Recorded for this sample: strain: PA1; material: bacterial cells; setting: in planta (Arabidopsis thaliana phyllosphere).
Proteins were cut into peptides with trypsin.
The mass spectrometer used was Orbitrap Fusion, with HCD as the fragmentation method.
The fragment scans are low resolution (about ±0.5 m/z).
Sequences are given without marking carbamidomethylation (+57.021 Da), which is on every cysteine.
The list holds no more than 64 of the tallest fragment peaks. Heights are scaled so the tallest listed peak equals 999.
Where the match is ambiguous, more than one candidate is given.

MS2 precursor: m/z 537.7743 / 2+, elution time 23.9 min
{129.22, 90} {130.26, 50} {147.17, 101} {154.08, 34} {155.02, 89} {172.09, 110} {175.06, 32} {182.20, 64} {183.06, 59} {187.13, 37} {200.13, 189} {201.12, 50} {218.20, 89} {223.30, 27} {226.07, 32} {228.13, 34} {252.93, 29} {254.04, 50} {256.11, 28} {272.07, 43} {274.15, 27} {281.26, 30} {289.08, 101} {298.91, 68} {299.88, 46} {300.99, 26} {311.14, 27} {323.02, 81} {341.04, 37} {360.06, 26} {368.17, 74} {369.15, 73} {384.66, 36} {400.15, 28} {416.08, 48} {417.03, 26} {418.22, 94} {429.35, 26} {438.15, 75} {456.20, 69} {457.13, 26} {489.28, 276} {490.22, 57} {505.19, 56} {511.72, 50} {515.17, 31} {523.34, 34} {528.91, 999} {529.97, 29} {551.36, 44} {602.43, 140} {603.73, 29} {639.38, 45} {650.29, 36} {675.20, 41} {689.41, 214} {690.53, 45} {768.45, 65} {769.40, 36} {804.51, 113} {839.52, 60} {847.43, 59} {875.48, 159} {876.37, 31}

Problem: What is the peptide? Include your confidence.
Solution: QAADSIAEAAK [0.99]

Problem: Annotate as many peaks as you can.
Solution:
147.17 → y1
218.20 → y2
289.08 → y3
418.22 → y4
489.28 → y5
602.43 → y6
689.41 → y7
804.51 → y8
875.48 → y9
200.13 → b2
129.22 → y1-H2O
182.20 → b2-H2O
254.04 → b3-NH3
368.17 → b4-H2O
456.20 → b5-NH3
639.38 → b7-H2O
768.45 → b8-H2O
172.09 → a2
528.91 → precursor-H2O^2
457.13 → b5-NH3 iso1
490.22 → y5 iso1
690.53 → y7 iso1
876.37 → y9 iso1

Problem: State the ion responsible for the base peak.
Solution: Peak at m/z 528.91, assigned precursor-H2O^2: the whole peptide after loss of water.

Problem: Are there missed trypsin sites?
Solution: No, none.

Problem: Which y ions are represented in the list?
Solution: y1, y2, y3, y4, y5, y6, y7, y8 and y9.

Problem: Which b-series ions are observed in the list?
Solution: b2.